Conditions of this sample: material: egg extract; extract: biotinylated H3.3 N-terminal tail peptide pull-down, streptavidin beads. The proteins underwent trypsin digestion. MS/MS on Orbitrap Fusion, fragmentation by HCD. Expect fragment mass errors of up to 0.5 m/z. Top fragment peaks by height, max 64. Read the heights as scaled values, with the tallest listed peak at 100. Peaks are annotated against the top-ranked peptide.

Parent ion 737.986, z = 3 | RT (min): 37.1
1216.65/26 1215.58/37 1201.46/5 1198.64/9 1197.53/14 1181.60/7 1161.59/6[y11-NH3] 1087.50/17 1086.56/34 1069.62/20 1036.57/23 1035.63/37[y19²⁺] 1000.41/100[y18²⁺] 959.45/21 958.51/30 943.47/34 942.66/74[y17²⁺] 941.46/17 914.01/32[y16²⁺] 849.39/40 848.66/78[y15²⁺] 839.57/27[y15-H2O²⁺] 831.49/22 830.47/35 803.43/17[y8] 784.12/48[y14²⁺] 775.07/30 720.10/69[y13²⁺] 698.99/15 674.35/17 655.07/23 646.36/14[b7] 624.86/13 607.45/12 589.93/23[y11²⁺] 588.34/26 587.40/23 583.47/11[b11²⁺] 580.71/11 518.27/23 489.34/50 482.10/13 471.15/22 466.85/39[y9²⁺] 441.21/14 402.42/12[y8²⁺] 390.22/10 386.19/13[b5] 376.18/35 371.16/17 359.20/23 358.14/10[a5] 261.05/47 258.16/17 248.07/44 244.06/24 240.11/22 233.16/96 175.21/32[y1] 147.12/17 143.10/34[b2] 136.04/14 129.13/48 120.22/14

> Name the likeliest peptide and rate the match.
AAADGMEQMEMDESRGGTGLR (99%)

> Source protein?
26S proteasome regulatory subunit 8 (psmc5.S, Q6AZU7), residues 9 to 29.

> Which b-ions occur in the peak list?
b2, b5, b7 and b11.

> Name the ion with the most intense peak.
The ion observed at m/z 1000.41 is y18²⁺. It represents the last 18 residues (DGMEQMEMDESRGGTGLR), charge 2+.

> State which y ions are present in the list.
y1, y8, y9, y11, y13, y14, y15, y16, y17, y18 and y19.